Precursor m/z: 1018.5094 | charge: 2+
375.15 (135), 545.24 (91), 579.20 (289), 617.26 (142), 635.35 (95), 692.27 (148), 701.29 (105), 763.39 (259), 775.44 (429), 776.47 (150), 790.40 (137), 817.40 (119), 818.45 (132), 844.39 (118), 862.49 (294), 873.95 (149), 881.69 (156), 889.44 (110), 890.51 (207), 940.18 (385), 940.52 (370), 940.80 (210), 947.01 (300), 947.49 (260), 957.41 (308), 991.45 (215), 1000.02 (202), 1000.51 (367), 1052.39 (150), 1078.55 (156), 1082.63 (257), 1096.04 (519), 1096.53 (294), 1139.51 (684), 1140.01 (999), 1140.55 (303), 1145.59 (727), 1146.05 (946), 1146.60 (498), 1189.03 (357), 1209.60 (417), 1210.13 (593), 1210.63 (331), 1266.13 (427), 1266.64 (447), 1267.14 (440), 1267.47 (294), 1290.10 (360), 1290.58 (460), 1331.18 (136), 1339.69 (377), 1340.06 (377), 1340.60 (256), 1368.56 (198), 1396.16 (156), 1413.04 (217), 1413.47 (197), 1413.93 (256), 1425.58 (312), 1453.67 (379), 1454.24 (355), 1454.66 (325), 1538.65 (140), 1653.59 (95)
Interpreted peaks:
y14	1425.58
y8	862.49
y5	579.20
y9-H2O	947.49
y7	763.39
y13	1368.56
y10	1052.39
y6	692.27
y15	1538.65
y16-H2O^2	818.45
y8-H2O	844.39
y16	1653.59
Sequence: VIGIDLGTTNSCVAIMEGDK (0.90)
Modifications: none
Molecular formula: C85H146N22O31S2
Error: +3.8 ppm
Bonds covered: 9 of 19
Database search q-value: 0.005
Protein: Chaperone protein DnaK (dnaK, A0A1E7YMD0)
Position in protein: 4-23
Protein's organism: Acidithiobacillus caldus
Observed mass: 2035.004 Da
Residues whose order the peaks leave open: V1-I4, T8-N10, S11-C12, M16-K20

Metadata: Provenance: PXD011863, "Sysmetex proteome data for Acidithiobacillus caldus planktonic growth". Material from Acidithiobacillus caldus was analysed. Sample conditions: material: planktonic cells. The digesting enzyme was trypsin. Spectra were acquired on LTQ Orbitrap Elite. Fragments were measured at unit resolution, so match them within 0.5 m/z.